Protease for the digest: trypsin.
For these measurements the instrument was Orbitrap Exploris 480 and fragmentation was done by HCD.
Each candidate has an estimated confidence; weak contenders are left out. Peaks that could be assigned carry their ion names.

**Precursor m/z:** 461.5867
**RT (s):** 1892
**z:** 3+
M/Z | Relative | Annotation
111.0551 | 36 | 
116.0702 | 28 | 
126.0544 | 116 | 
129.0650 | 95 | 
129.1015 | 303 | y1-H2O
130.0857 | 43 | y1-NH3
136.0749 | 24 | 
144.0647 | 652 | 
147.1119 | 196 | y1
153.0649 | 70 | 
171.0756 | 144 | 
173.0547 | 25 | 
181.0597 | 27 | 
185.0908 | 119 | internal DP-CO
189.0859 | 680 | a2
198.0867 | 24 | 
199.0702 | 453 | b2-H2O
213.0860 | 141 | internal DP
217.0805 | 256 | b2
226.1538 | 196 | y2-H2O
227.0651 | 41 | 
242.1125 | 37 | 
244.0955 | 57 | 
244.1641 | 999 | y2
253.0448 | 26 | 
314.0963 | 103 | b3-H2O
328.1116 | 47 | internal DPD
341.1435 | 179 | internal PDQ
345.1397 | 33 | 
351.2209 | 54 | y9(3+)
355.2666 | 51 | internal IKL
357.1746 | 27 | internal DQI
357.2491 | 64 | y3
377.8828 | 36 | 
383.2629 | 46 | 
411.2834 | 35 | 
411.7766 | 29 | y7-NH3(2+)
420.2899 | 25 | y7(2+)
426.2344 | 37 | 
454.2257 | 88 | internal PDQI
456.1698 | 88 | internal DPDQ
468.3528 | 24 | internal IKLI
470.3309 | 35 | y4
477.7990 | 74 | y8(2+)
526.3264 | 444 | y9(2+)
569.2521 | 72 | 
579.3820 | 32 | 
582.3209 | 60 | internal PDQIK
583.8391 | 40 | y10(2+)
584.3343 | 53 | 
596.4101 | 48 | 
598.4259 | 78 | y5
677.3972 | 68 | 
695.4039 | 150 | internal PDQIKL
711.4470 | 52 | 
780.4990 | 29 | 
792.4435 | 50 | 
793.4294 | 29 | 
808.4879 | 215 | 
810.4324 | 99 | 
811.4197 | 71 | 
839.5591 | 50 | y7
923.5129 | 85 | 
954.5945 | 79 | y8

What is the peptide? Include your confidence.
1) DTDPDQIKLIPK	near certain